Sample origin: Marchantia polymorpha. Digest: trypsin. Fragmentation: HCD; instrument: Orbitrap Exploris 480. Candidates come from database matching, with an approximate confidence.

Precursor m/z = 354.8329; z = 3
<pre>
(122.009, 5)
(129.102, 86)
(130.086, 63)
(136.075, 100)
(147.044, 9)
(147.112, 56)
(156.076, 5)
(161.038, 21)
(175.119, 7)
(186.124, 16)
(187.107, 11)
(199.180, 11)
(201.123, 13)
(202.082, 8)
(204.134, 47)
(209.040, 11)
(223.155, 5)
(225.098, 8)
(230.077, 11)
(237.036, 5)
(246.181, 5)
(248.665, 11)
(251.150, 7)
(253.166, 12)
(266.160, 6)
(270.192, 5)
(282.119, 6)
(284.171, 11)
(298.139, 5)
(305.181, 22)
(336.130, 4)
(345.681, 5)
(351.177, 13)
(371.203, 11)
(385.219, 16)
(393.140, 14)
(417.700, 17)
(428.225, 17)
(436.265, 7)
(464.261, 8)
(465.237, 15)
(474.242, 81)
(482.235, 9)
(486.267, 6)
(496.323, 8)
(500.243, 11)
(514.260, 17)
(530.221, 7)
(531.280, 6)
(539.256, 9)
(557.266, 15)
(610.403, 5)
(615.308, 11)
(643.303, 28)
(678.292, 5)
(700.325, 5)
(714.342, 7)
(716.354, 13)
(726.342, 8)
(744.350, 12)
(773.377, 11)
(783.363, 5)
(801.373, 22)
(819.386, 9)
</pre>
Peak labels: 129.10 (y1-H2O) | 130.09 (y1-NH3) | 136.08 (immonium Y) | 147.11 (y1) | 266.16 (y2-H2O) | 282.12 (internal GSH) | 284.17 (y2) | 371.20 (y3) | 393.14 (b3) | 428.23 (y4) | 539.26 (y5-H2O) | 557.27 (y5)
Proposed peptides:
1. YNDLEGSHK [confident, 99%]
Mods: none
Calculated monoisotopic mass: 1061.4778 Da
Share of listed intensity explained: 38%
Bonds covered: 6 of 8
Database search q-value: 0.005
Observed mass: 1061.477 Da